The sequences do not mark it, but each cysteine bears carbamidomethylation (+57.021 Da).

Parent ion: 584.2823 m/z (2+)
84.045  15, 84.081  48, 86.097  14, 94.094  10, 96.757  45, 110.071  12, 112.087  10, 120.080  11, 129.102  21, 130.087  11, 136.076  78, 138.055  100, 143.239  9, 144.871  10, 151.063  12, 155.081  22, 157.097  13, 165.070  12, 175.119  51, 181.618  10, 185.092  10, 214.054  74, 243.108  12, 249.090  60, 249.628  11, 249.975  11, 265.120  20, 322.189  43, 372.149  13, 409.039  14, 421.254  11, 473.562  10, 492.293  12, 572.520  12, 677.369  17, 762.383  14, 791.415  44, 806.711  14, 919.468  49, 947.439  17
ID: TM[Oxidation]QNNAAVFR
Conf.: confident, 99%
Modified residues: oxidation on M2
Formula: C48H78N16O16S
Matched intensity: 34%
Observed mass: 1166.550 Da
Residues the ladder does not order: T1-M2, N5-A6
Peak assignments: 249.090 = b2, 175.119 = y1, 919.468 = y8, 791.415 = y7, 322.189 = y2, 677.369 = y6, 84.045 = immonium Q-NH3, 492.293 = y4, 421.254 = y3, 120.080 = immonium F, 112.087 = immonium R-NH3, 185.092 = b2-CH4SO

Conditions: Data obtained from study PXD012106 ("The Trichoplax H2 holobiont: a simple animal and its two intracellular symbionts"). The sample is from Trichoplax sp. H2. The sample: material: whole animals. The peptides result from digestion with trypsin. Recorded with HCD fragmentation (instrument: Q Exactive).